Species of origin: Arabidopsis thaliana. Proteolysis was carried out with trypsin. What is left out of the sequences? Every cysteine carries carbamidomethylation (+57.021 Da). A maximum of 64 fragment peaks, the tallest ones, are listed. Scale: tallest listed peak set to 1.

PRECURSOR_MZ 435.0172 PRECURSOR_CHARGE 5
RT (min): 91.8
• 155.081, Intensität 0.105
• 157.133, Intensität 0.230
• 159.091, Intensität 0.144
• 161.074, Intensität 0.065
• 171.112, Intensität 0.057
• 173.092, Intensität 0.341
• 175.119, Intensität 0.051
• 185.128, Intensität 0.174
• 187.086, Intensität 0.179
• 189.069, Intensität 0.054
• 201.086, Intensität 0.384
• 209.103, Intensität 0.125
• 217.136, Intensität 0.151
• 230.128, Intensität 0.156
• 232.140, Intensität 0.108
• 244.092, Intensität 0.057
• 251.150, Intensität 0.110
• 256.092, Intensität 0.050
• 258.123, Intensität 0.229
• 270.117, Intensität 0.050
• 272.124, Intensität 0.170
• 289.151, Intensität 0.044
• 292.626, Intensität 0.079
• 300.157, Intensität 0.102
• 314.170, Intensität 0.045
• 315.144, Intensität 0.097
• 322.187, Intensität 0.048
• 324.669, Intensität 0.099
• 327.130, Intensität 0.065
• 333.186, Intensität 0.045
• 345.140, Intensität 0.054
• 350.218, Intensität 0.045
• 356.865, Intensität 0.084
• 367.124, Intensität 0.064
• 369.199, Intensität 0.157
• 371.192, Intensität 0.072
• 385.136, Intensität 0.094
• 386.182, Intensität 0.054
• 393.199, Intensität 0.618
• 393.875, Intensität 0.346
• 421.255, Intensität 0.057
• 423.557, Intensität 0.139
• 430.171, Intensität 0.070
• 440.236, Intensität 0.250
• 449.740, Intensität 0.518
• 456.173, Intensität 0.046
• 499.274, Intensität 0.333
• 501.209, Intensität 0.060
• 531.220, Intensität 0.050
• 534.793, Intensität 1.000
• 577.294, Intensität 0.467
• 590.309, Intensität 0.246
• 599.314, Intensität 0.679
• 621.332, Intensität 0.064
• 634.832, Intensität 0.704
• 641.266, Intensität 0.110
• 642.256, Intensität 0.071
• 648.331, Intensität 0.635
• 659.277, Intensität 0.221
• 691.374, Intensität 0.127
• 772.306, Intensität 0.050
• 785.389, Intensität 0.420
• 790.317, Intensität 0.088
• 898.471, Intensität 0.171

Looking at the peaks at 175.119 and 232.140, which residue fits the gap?
A difference of 57.021 is observed; it matches glycine (G), residue mass 57.021.

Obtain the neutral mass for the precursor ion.
2170.050 Da, where the mass equals 5 times (m/z − 1.00728).

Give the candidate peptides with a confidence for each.
AWQDTGMLAEAVLHAHAHGR
Assignment confidence: almost certain

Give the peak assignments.
y10^2 = 534.793 | y12^2 = 634.832 | y11^2 = 599.314 | y6 = 648.331 | y7^2 = 393.199 | y8^2 = 449.740 | y5 = 577.294 | y7 = 785.389 | internal-AE = 201.086 | internal-AE-CO = 173.092 | y9^2 = 499.274 | y4 = 440.236 | y11-H2O^2 = 590.309 | internal-LA-CO = 157.133 | b2 = 258.123 | b6 = 659.277 | internal-LA = 185.128 | y8 = 898.471 | internal-AEA = 272.124 | y3 = 369.199 | a2 = 230.128 | imm. W = 159.091 | y12^3 = 423.557 | y13^2 = 691.374 | internal-HA = 209.103 | internal-LH = 251.150 | b6-H2O = 641.266 | y2 = 232.140 | internal-EAV = 300.157 | y6^2 = 324.669 | internal-WQ = 315.144 | b7 = 790.317 | y10^3 = 356.865 | internal-AEAV = 371.192 | b6-NH3 = 642.256 | internal-WQD = 430.171 | internal-QDT-H2O = 327.130 | internal-GM-CO = 161.074 | b4 = 501.209 | internal-AV = 171.112 | internal-QD = 244.092 | internal-AVLH = 421.255 | b3 = 386.182 | internal-QDT = 345.140 | internal-GM = 189.069 | y1 = 175.119 | internal-WQDT = 531.220 | b7-H2O = 772.306 | internal-LHA = 322.187 | y9^3 = 333.186 | internal-VLH = 350.218 | internal-LAE = 314.170 | y5^2 = 289.151

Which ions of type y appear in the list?
y1, y2, y3, y4, y5, y6, y7, y8, y9, y10, y11, y12 and y13.

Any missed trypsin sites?
No missed cleavages.

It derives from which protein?
Transducin/WD40 repeat-like superfamily protein (TWD40-2, F4KIH8), residues 1101 to 1120; number of other genes with the same peptide: 6.